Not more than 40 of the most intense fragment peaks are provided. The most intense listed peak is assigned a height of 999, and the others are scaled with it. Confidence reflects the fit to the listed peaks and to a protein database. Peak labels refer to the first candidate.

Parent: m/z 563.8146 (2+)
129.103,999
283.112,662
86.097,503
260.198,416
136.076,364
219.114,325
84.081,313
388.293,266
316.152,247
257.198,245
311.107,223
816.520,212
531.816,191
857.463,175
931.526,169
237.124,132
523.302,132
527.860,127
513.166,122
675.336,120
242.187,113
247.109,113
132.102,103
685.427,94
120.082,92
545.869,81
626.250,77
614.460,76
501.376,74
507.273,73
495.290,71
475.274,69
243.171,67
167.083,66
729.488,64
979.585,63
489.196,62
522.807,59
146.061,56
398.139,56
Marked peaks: 132.102: y1 +I, 260.198: y2 +K, 388.293: y3 +K, 501.376: y4 +I, 614.460: y5 +L, 729.488: y6 +D, 816.520: y7 +S, 979.585: y8 +Y, 311.107: b2 +M[Oxidation]Y, 398.139: b3 +S, 513.166: b4 +D, 626.250: b5 +L, 242.187: y2-H2O, 243.171: y2-NH3, 247.109: b2-CH4SO, 675.336: b6-CH4SO, 931.526: b8-CH4SO, 283.112: a2, 531.816: precursor-CH4SO++, 257.198: int. KK, 316.152: int. SDL, 84.081: immonium K-NH3, 86.097: immonium L/I, 136.076: immonium Y
Best candidate: M[Oxidation]YSDLIKKI
Match confidence: confident
Modified residues: oxidation on M1
Formula: C51H87N11O15S
Monoisotopic mass: 1125.6104 Da
Error: +3.8 ppm
Explained intensity: 65%
Protein: CDK2-associated and cullin domain-containing protein 1 (CACUL1, Q86Y37)
Position in protein: 179-187
Species: Homo sapiens
Measured neutral mass: 1125.615 Da
Order taken from the database: none

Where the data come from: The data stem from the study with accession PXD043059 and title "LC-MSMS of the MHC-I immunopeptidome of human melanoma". The material is from Homo sapiens. Experimental condition: extract: MHC class I immunoprecipitated peptides. No protease digestion was performed before the peptides were measured. Mass spectrometer used: orbitrap.